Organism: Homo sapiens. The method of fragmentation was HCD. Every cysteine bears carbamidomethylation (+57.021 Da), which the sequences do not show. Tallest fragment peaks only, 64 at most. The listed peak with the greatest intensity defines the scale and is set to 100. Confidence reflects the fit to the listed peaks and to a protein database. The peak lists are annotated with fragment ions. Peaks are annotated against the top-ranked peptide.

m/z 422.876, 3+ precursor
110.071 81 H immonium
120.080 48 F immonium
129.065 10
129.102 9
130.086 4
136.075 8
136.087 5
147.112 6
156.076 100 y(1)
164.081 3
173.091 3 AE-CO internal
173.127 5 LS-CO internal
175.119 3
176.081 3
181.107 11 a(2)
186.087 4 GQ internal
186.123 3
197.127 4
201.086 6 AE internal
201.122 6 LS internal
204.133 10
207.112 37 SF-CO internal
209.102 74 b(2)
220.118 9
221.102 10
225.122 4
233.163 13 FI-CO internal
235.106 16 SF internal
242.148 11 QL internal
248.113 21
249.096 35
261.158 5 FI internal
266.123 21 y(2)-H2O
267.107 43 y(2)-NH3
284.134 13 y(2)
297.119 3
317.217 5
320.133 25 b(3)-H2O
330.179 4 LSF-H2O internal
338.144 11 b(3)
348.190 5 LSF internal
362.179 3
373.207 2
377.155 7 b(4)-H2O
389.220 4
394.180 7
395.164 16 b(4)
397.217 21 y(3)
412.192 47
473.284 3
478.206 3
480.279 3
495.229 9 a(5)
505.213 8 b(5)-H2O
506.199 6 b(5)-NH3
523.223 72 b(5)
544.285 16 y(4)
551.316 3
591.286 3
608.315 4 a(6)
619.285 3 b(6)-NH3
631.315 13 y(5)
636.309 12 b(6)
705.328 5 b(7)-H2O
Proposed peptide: HAEGQLSFIQH (confidence 99%)
Mods: none
Chemical formula: C56H83N17O17
Calculated monoisotopic mass: 1265.6153 Da
Protein match: CCR4-NOT transcription complex subunit 1 (CNOT1, A5YKK6)
Residues: 401-411
Neutral mass: 1265.606 Da